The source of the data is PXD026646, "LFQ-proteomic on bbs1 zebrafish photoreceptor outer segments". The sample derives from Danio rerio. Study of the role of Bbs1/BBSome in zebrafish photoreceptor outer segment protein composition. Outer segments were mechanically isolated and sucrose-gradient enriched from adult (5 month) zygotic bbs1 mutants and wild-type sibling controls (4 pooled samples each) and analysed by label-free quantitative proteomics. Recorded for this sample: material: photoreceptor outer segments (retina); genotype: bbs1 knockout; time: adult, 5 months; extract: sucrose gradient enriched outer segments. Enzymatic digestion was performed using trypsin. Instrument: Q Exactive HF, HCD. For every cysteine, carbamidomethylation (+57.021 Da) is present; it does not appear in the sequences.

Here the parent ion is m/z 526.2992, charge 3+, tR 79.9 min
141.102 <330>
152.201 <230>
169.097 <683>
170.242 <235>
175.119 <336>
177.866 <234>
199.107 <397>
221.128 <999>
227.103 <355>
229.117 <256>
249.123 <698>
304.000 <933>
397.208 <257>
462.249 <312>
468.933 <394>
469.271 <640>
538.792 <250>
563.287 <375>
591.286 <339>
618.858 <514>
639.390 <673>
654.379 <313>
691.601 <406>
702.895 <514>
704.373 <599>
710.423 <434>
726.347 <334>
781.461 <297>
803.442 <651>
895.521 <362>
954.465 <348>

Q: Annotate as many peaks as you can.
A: 175.119 y1 | 397.208 int PALD | 468.933 y13^3+ | 469.271 y13^3+ 13C | 618.858 y11^2+ | 639.390 y5 | 654.379 y12^2+ | 702.895 y13^2+ | 710.423 y6 | 781.461 y7 | 895.521 y8

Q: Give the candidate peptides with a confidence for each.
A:
1) ATPALDLNAATHLIR (99%)